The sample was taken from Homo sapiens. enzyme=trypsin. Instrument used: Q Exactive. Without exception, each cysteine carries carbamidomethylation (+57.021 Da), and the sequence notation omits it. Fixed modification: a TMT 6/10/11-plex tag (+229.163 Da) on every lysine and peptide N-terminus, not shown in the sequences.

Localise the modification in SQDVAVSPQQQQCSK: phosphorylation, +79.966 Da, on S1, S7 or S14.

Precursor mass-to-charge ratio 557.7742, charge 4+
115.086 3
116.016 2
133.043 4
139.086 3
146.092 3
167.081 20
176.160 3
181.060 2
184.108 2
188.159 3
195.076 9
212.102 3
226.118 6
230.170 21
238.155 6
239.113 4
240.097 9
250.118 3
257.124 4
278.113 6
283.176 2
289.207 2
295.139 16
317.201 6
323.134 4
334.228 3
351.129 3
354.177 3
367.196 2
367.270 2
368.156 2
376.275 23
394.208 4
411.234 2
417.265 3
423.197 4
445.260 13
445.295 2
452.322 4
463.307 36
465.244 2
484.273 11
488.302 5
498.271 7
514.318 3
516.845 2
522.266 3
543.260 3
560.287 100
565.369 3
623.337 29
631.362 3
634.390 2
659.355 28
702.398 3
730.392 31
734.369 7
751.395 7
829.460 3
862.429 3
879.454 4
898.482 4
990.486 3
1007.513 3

Evidence: b3 at 560.287, b4 at 659.355 and b5 at 730.392. Fits S7. Does not fit S1. The ions y2 at 463.307, y3 at 623.337 and y4 at 751.395 fit S7 and not S14. The modification is located at S7, i.e. SQDVAVS[+79.9663]PQQQQCSK.

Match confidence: 99%
Ions assigned: 133.043 imm C(cam), 226.118 int(PQ), 230.170 cleaved tag, 257.124 int(QQ), 289.207 a1, 317.201 b1, 354.177 int(PQQ), 367.196 y4-H2O++, 376.275 y1, 417.265 a2, 445.260 b2, 445.295 y2-H2O, 463.307 y2, 543.260 b3-NH3, 560.287 b3, 623.337 y3, 631.362 a4, 659.355 b4, 702.398 a5, 730.392 b5, 734.369 y4-NH3, 751.395 y4, 829.460 b6, 862.429 y5-NH3, 879.454 y5, 898.482 b7-H3PO4, 990.486 y6-NH3, 1007.513 y6